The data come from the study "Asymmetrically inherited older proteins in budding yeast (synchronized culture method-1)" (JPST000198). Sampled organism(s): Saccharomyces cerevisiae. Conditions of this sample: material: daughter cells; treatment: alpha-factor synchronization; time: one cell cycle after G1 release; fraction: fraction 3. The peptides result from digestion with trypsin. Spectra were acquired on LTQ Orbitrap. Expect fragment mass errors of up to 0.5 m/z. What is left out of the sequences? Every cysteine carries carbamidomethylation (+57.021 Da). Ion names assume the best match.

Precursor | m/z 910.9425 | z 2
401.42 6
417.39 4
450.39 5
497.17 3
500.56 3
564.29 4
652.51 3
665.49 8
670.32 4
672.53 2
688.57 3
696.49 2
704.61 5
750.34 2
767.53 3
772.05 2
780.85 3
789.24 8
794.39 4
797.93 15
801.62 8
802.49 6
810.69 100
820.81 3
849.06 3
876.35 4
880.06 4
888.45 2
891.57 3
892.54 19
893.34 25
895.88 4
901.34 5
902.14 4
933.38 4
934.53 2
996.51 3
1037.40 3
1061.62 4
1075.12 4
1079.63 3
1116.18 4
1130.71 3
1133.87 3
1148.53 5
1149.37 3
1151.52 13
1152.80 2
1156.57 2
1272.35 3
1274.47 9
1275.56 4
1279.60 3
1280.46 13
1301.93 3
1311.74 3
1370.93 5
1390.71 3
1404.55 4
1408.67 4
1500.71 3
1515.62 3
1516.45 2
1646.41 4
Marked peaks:
- 417.39: y3 +LER
- 564.29: y4 +F
- 665.49: y5 +T
- 794.39: y6 +E
- 1037.40: y8 +EN
- 1151.52: y9 +N
- 1280.46: y10 +E
- 1408.67: y11 +Q
- 797.93: y12++ +W
- 670.32: b5
- 1156.57: b9
- 1404.55: b11 +TF
- 1390.71: y11-H2O
- 652.51: b5-H2O
- 767.53: b6-NH3
- 1500.71: b12-NH3
- 789.24: y12-H2O++ or y12-NH3++
Candidates, best first:
* ILWQENENETFLER [firm]
Modifications: none; Formula: C81H121N21O27; Precursor error: -2.0 ppm; Explained intensity: 24%; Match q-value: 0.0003; Protein: Protein SIP5 (SIP5, P40210); Position in protein: 214-227; Species: Saccharomyces cerevisiae; Measured neutral mass: 1819.870 Da